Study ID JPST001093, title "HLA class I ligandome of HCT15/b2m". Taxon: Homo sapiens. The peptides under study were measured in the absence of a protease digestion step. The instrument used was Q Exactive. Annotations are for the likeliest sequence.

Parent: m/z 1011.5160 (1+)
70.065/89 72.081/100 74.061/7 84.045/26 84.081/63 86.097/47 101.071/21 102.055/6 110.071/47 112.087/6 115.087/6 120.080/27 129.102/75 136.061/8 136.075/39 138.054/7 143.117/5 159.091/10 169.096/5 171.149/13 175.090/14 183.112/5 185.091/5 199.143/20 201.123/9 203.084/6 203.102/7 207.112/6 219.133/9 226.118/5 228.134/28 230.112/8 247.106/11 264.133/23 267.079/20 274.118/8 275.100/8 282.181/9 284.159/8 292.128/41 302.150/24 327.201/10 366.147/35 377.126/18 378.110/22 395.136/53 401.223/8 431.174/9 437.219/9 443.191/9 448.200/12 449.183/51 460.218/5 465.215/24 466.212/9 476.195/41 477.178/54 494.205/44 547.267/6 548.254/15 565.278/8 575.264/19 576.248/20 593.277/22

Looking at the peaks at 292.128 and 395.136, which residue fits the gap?
The separation is 103.008, consistent with cysteine (C) at residue mass 103.009.

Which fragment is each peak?
219.133 → y2 +TV
292.128 → b2 +QY
395.136 → b3 +C
494.205 → b4 +V
593.277 → b5 +V
201.123 → y2-18
476.195 → b4-18
477.178 → b4-17
575.264 → b5-18
576.248 → b5-17
101.071 → a1
264.133 → a2
466.212 → a4
565.278 → a5
302.150 → int. CVV
366.147 → int. YCV
401.223 → int. CVVV
465.215 → int. YCVV
72.081 → imm(V)
74.061 → imm(T)
84.045 → imm(Q-17)
136.075 → imm(Y)

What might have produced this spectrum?
- QYCVVVTTV 0.99